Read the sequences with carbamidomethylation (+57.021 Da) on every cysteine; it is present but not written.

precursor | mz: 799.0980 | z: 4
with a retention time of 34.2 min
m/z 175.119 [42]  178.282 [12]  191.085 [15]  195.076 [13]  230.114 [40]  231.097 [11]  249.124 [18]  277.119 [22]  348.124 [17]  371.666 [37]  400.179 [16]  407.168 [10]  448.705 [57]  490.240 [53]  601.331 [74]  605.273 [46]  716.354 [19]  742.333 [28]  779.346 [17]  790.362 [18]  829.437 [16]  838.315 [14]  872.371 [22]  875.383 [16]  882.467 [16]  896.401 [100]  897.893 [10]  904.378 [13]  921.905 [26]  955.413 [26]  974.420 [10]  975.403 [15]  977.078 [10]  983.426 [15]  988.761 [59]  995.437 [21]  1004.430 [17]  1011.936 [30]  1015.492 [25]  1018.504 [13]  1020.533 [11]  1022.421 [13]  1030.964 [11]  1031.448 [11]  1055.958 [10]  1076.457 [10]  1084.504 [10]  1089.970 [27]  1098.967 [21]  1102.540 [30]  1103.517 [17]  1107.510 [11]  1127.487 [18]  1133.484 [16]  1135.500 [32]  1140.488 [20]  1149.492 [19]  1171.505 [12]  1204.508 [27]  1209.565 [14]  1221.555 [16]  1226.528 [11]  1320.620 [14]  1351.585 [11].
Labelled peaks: 896.401 is y7+ | 988.761 is y26+++ | 448.705 is y7++ | 490.240 is y3+ | 605.273 is y4+ | 175.119 is y1+ | 230.114 is b2+ | 371.666 is y5++ | 1011.936 is b18++ | 742.333 is y5+ | 1089.970 is b20-H2O++ | 1204.508 is b11+ | 921.905 is y16++ | 872.371 is y15++ | 1098.967 is b20++ | 995.437 is y17++ | 1140.488 is b21-H2O++ | 1149.492 is b21++ | 779.346 is y13++ | 1004.430 is b9+ | 875.383 is b8+ | 400.179 is y6++ | 1171.505 is y10+ | 1226.528 is b23++ | 1031.448 is y27+++ | 1351.585 is b12+ | 1030.964 is y18++ | 407.168 is internal PGHD
Likeliest peptide: TQTSN[Deamidated]RADEEAFVADRDDSSTPGHDWER
Estimated probability: 80%
Runners-up: TQ[Deamidated]TSNRADEEAFVADRDDSSTPGHDWER (10%)
Too few site-determining ions to place the modification firmly.
Precursor neutral mass: 3192.363 Da

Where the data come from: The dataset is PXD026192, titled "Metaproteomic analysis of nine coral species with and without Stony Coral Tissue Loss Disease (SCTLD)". Sample details: organism: Meandrina meandrites; material: coral nubbin (tissue with skeleton). Enzyme: trypsin. Source instrument: Orbitrap Fusion Lumos.